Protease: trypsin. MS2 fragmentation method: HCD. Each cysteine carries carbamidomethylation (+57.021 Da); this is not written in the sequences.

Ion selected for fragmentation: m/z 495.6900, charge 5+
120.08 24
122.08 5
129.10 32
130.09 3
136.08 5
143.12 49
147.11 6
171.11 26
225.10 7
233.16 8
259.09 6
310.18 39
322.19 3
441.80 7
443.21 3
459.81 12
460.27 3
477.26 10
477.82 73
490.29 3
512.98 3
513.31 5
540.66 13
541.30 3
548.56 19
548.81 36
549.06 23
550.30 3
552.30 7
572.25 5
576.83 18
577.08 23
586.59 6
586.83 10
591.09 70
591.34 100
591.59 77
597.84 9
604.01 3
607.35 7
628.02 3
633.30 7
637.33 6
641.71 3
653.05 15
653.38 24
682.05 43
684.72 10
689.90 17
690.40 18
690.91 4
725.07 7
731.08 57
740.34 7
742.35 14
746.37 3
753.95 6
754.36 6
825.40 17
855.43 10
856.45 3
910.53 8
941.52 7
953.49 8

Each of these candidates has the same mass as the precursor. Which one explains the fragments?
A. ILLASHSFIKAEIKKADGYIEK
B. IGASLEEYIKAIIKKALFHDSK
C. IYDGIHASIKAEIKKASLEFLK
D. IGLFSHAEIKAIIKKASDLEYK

The answer is D. Count of matched b and y ions: 3 for A, 4 for B, 1 for C and 21 for D.

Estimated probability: 99%
Annotation: imm F = 120.08, y1-H2O = 129.10, y1-NH3 = 130.09, imm Y = 136.08, a2 = 143.12, y1 = 147.11, b2 = 171.11, y2 = 310.18, int(FSHA) = 443.21, y12+++ = 460.27, y14+++ = 540.66, y9++ = 541.30, b10++ = 548.81, y4 = 552.30, y10++ = 597.84, y16+++ = 607.35, b18+++ = 641.71, y17+++ = 653.05, y17+++ 13C = 653.38, y18+++ = 682.05, y12++ = 689.90, y12++ 13C = 690.40, y19+++ = 731.08, y13++ = 753.95, y6 = 754.36, y7 = 825.40, b8 = 855.43, y16++ = 910.53, y8 = 953.49